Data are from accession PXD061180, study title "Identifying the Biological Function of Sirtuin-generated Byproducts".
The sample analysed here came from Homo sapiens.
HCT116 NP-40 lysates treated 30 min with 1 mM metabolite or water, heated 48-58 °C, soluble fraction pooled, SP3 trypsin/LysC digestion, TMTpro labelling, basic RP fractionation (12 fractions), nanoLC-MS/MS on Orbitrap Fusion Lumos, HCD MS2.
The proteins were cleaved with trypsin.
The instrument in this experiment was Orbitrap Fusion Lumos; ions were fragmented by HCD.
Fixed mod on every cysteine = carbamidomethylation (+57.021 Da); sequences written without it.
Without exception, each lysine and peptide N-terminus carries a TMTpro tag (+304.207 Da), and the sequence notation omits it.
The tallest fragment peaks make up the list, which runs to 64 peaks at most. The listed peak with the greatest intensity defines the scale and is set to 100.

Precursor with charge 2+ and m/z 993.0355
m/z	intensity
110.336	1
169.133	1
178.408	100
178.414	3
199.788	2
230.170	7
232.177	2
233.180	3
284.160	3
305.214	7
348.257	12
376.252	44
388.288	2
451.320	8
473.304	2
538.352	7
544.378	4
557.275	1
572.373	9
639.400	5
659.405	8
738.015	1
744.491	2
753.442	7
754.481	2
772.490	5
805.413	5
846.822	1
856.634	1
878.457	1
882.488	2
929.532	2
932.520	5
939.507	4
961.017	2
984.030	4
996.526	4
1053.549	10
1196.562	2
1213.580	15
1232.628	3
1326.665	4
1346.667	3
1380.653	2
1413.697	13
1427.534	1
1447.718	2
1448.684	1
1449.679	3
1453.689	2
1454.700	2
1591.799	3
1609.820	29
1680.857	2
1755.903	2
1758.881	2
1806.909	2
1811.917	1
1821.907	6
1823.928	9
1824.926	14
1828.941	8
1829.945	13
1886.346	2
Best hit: APVSICGGGENTSK - very high
Mods: only the fixed ones
Chemical formula: C71[13C]14H143N19[15N]4O28S
Precursor mass error: +1.0 ppm
Cleavages seen: 13 of 13
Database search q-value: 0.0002
Protein: E3 ubiquitin-protein ligase Praja-1 (PJA1, Q8NG27)
Residues: 236-249
Organism: Homo sapiens
Order not shown by the fragments: none
Assigned peaks: internal PVS = 284.160, intact tag = 305.214, a_1 = 348.257, b_1 = 376.252, y_1 = 451.320, b_2 = 473.304, y_2 = 538.352, a_3 = 544.378, internal PVSIC = 557.275, b_3 = 572.373, y_3 = 639.400, b_4 = 659.405, a_5 = 744.491, y_4 = 753.442, b_5-H2O = 754.481, b_5 = 772.490, y_13 2+ = 805.413, y_5 = 882.488, b_6 = 932.520, y_6 = 939.507, parent-H2O 2+ = 984.030, y_7 = 996.526, y_8 = 1053.549, y_9-NH3 = 1196.562, y_9 = 1213.580, b_10 = 1232.628, y_10 = 1326.665, b_11 = 1346.667, y_11 = 1413.697, b_12 = 1447.718, y_13-H2O = 1591.799, y_13 = 1609.820